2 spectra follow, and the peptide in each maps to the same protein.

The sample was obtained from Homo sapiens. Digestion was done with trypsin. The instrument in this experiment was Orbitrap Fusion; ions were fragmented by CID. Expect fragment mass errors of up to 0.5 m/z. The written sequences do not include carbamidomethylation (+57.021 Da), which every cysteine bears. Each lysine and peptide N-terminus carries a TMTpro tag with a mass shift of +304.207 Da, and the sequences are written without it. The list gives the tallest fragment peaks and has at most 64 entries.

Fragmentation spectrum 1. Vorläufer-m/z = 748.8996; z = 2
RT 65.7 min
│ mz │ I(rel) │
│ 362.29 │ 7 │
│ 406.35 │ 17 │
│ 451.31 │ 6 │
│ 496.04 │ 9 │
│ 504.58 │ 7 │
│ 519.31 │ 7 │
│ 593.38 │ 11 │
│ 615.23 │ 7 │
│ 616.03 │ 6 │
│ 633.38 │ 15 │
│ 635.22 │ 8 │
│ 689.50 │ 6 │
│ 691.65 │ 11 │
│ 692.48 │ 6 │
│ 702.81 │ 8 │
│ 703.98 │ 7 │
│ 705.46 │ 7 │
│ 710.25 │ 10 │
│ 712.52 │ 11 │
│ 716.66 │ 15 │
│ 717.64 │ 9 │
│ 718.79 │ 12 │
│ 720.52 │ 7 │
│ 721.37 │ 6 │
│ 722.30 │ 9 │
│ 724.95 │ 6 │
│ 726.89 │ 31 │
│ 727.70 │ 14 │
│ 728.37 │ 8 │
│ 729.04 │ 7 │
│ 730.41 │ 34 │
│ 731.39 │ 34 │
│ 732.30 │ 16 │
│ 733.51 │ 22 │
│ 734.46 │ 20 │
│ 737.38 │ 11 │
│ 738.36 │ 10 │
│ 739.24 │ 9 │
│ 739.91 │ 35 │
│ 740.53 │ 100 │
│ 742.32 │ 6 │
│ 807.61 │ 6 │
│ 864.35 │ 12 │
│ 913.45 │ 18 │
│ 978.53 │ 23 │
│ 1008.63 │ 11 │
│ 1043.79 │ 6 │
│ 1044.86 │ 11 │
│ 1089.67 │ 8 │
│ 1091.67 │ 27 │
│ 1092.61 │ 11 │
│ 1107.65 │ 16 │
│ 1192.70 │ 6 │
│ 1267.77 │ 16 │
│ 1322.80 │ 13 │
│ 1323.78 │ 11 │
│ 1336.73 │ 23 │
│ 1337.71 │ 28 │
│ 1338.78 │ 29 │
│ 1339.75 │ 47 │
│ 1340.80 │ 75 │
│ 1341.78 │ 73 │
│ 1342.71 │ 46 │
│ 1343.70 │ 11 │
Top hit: TINSSNSVTNR (almost certain, 99%)
Fragment annotation:
mz,ion
406.35,b1
519.31,b2
633.38,b3
720.52,b4
739.91,precursor-18(2+)
807.61,b5
864.35,y8
978.53,y9
1008.63,b7
1089.67,b8-18
1091.67,y10
1092.61,y10 iso1
1107.65,b8
1322.80,b10
1323.78,b10 iso1

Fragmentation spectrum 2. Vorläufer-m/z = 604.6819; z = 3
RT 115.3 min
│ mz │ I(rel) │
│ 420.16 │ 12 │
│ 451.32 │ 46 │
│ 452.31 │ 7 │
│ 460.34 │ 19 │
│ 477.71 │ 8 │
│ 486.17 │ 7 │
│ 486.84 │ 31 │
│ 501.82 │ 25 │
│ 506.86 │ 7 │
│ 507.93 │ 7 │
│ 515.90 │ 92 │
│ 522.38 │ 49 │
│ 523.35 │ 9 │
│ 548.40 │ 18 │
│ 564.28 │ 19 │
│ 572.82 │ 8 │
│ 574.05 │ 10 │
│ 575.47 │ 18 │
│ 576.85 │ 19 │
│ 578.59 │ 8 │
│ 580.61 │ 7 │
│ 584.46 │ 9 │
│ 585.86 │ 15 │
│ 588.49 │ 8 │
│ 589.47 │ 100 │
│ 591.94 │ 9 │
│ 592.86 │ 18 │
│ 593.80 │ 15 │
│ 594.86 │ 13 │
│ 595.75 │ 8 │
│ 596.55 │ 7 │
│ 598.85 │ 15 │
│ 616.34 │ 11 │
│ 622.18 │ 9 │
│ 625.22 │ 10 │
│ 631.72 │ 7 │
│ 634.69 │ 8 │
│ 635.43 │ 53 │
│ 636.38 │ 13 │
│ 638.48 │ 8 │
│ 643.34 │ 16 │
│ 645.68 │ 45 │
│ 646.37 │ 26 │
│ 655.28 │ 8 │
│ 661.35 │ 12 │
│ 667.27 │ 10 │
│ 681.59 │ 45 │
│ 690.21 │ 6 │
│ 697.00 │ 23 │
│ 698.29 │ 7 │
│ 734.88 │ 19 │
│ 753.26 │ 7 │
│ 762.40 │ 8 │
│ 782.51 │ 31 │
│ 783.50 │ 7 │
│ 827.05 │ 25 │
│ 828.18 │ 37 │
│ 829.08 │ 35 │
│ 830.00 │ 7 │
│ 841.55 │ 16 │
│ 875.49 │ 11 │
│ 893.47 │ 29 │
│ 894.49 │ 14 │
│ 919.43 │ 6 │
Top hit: DLQTMHFLAK (almost certain, 99%)
Fragment annotation:
mz,ion
420.16,b1
451.32,y1
452.31,y1 iso1
460.34,y5(2+)
506.86,b6-18(2+)
515.90,b6(2+)
522.38,y2
523.35,y2 iso1
589.47,b7(2+)
598.85,precursor-18(3+)
635.43,y3
636.38,y3 iso1
643.34,b3-18
645.68,b8(2+)
661.35,b3
681.59,b9(2+)
697.00,y9(2+)
762.40,b4
782.51,y4
783.50,y4 iso1
875.49,b5-18
893.47,b5
894.49,b5 iso1
919.43,y5

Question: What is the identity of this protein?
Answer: Centrosomal protein of 192 kDa (CEP192, Q8TEP8).